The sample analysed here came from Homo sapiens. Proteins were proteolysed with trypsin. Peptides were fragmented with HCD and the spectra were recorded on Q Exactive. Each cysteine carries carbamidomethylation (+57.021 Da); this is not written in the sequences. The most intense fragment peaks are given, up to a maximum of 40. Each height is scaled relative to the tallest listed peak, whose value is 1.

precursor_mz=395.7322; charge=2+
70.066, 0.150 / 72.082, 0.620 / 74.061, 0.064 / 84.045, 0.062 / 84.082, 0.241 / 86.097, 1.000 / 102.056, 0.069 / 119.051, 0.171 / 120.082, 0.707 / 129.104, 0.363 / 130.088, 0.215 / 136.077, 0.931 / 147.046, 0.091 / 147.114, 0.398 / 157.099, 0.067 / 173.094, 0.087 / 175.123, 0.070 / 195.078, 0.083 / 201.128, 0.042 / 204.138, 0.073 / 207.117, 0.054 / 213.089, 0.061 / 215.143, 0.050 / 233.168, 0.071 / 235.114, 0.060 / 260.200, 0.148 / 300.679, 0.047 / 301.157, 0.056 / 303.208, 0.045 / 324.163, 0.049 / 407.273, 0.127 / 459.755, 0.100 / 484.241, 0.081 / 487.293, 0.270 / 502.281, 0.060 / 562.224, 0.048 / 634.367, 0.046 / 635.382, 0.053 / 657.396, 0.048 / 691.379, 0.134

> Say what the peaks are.
147.114 (y1 +K); 204.138 (y2 +G); 303.208 (y3 +V); 487.293 (y5 +PS); 634.367 (y6 +F); 691.379 (y7 +G); 157.099 (b2 +VG); 130.088 (y1-NH3); 129.104 (a2); 70.066 (imm. P); 72.082 (imm. V); 84.082 (imm. K-NH3); 120.082 (imm. F)

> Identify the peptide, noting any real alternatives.
VGFPSVGK
Reliability: 99%

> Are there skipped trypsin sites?
None.